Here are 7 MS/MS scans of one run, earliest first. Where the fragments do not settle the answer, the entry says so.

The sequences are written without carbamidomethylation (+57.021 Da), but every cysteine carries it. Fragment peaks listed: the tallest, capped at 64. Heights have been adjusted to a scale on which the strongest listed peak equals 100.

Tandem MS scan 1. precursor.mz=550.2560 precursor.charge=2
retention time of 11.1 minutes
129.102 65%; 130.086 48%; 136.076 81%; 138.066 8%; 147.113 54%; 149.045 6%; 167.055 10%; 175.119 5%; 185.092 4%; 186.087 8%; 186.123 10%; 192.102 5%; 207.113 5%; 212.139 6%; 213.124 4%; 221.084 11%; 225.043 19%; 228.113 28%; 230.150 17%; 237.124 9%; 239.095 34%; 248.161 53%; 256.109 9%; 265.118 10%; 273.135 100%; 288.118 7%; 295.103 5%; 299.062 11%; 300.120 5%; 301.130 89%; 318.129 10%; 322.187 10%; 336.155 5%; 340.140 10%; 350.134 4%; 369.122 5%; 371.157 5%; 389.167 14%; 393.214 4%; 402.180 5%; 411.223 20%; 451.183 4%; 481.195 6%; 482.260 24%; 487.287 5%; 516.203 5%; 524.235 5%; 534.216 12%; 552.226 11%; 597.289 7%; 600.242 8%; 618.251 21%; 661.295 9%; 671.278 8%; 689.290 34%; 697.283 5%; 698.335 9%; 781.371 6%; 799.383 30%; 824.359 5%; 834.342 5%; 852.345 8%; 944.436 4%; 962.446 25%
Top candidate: unidentified

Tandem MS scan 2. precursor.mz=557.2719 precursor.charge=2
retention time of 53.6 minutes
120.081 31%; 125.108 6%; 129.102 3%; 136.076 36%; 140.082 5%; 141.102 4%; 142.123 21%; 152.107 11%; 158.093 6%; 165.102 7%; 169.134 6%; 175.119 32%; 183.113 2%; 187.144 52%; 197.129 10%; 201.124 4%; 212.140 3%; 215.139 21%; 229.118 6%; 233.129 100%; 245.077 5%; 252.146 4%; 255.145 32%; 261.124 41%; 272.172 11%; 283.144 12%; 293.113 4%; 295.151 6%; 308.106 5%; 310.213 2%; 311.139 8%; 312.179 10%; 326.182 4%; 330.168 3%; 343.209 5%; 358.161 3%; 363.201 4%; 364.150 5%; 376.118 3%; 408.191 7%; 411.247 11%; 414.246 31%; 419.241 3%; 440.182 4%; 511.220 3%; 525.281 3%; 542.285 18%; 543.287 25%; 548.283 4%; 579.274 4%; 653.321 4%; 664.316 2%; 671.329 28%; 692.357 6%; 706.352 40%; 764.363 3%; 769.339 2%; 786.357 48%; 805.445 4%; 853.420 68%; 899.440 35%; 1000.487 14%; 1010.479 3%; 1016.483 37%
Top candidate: PYFYEAAPR (prob. 0.99)
Annotated peaks: a2 at 233.129, y7 at 853.420, b2 at 261.124, y6 at 706.352, y8 at 1016.483, imm Y at 136.076, y2-NH3 at 255.145, y1 at 175.119, imm F at 120.081, y4 at 414.246, y5 at 543.287, YF-CO internal at 283.144, y2 at 272.172, YF internal at 311.139, b3 at 408.191, y1-NH3 at 158.093, y3 at 343.209, YEA internal at 364.150, YE internal at 293.113, y3-NH3 at 326.182, FYE internal at 440.182, y5-H2O at 525.281, FYEA internal at 511.220

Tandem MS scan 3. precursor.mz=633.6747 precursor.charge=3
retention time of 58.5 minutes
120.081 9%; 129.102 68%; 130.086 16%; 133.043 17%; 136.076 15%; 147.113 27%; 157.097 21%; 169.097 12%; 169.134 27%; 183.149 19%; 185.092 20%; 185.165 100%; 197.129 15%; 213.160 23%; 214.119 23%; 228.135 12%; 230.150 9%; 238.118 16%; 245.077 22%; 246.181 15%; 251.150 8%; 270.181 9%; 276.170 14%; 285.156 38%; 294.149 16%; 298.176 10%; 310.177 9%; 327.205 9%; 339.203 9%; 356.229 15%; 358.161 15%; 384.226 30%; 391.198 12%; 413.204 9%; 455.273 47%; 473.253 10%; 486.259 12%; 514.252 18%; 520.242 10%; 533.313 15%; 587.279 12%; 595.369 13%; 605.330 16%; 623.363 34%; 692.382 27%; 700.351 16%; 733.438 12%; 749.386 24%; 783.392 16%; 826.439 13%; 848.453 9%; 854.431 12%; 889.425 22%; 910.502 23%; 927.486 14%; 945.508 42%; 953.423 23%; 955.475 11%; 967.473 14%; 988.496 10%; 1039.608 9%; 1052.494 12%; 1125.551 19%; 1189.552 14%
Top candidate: LVGGVAVIHVGAATETEM[+15.9949]K picked at isotope +1 (prob. 0.99)
Annotated peaks: a2 at 185.165, y1-H2O at 129.102, GGVA internal at 285.156, y1 at 147.113, b2 at 213.160, y9 at 953.423, VGG internal at 214.119, y9-CH4SO at 889.425, y11-CH4SO at 1125.551, y1-NH3 at 130.086, y2 at 294.149, y11 at 1189.552, y10 at 1052.494, GVA internal at 228.135, y10-CH4SO at 988.496, b3 at 270.181, y2-CH4SO at 230.150, b4 at 327.205

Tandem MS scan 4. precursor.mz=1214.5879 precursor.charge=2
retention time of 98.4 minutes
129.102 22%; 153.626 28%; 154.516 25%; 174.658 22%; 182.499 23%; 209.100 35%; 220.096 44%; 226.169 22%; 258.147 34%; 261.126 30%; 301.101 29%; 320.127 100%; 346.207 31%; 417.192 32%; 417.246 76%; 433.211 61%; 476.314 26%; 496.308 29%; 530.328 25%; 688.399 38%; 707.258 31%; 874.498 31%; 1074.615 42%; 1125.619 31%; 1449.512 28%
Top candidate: TAM[+15.9949]LVN[+0.9840]GQDGYADSLSVASIAAQK picked at isotope +1 (prob. 0.85); or TAM[+15.9949]LVNGQ[+0.9840]DGYADSLSVASIAAQK picked at isotope +1 (prob. 0.05)
Annotated peaks under the best match: b3 at 320.127, y4 at 417.246, b4 at 433.211, y11 at 1074.615, y7 at 688.399, y2-NH3 at 258.147, y9 at 874.498, y3 at 346.207, M[+15.9949]L internal at 261.126, y5 at 530.328, y1-H2O at 129.102

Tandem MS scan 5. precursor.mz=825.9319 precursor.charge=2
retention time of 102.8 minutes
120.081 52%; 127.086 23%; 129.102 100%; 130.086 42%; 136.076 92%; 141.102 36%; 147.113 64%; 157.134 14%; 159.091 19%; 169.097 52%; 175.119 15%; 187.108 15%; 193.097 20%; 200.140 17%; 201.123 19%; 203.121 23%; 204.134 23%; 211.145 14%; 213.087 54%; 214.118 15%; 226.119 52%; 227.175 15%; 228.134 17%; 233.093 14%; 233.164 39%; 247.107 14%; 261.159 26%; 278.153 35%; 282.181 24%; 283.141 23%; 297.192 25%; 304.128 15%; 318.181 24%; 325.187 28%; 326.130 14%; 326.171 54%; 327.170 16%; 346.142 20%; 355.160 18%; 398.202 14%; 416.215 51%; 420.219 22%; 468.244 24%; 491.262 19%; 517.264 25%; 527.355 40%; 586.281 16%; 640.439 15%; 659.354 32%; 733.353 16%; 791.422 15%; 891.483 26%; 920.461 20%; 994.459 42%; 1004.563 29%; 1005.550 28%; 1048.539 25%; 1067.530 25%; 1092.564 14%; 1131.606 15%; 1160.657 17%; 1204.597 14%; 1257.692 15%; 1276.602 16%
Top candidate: GYGGAITMLVAVTPDGK picked at isotope +1 (prob. 0.70); or other (prob. 0.30)
Annotated peaks: y1-H2O at 129.102, imm Y at 136.076, y1 at 147.113, y4 at 416.215, y1-NH3 at 130.086, y5 at 517.264, y2 at 204.134, a2 at 193.097, y2-NH3 at 187.108, y11 at 1131.606, y4-H2O at 398.202

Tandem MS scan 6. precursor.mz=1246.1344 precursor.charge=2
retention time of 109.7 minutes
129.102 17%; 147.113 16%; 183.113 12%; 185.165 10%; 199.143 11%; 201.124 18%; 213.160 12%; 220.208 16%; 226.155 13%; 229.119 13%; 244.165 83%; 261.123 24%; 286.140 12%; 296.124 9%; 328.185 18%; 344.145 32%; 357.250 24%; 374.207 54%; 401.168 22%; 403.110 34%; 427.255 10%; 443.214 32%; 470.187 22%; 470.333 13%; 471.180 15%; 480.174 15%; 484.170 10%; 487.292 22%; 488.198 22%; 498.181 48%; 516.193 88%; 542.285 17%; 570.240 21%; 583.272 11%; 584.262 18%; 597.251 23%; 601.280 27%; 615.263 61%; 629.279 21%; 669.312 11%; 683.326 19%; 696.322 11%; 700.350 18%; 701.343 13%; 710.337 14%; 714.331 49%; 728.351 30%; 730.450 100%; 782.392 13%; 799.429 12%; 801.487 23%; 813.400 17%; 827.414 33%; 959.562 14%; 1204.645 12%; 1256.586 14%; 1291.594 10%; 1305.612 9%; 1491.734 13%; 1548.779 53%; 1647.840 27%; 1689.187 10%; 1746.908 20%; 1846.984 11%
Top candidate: IGDDDIVVVGGTENM[+15.9949]SAAPYLLPK picked at isotope +1 (prob. 0.85); or other (prob. 0.15)
Annotated peaks: y6 at 730.450, b5 at 516.193, y2 at 244.165, PYL internal at 374.207, b5-H2O at 498.181, GDDD internal at 403.110, b8 at 827.414, DDIV internal at 443.214, DDI internal at 344.145, b7 at 728.351, a6 at 601.280, y3 at 357.250, y7 at 801.487, b4 at 401.168, PYLL internal at 487.292, a5 at 488.198, b6 at 629.279, DIV internal at 328.185, a7 at 700.350, y1-H2O at 129.102, y1 at 147.113, b7-H2O at 710.337, y9 at 959.562, y4 at 470.333, y2-H2O at 226.155, b3 at 286.140, DIVV internal at 427.255

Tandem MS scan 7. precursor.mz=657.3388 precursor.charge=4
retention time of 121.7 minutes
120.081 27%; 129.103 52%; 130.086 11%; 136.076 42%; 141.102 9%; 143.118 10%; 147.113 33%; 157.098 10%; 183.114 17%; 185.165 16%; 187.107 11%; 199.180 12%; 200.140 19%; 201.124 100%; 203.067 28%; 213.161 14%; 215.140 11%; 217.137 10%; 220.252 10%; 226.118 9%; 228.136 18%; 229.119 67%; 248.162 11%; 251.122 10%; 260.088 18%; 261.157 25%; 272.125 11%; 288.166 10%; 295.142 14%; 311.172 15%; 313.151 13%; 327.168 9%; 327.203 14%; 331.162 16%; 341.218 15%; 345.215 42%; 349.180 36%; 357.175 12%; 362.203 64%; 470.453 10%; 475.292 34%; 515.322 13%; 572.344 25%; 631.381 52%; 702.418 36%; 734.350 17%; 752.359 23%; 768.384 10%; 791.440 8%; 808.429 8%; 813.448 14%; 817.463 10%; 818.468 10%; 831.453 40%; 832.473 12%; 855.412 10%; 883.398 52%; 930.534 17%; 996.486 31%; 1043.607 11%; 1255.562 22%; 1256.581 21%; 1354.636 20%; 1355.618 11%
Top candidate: DLGIHSEMISDGVVELVEAGVITNK picked at isotope +1 (prob. 0.99)
Annotated peaks: a2 at 201.124, b2 at 229.119, y3 at 362.203, b8 at 883.398, y1-H2O at 129.103, y6 at 631.381, y8 at 831.453, y7 at 702.418, y4 at 475.292, y1 at 147.113, b9 at 996.486, SD internal at 203.067, y2 at 261.157, b7 at 752.359, b12 at 1255.562, b13 at 1354.636, AGV internal at 228.136, SDG internal at 260.088, y9 at 930.534, b7-H2O at 734.350, LV-CO internal at 185.165, AGVI internal at 341.218, y8-H2O at 813.448, LV internal at 213.161, VEAG internal at 357.175, y1-NH3 at 130.086, IT internal at 215.140, DGV internal at 272.125, y10 at 1043.607, GV internal at 157.098

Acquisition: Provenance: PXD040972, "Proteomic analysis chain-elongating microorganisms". Conditions of this sample: organism: Clostridium kluyveri-dominated enrichment culture; material: cell pellet; medium: mineral medium. Cleaved with trypsin. MS/MS on Q Exactive, fragmentation by HCD.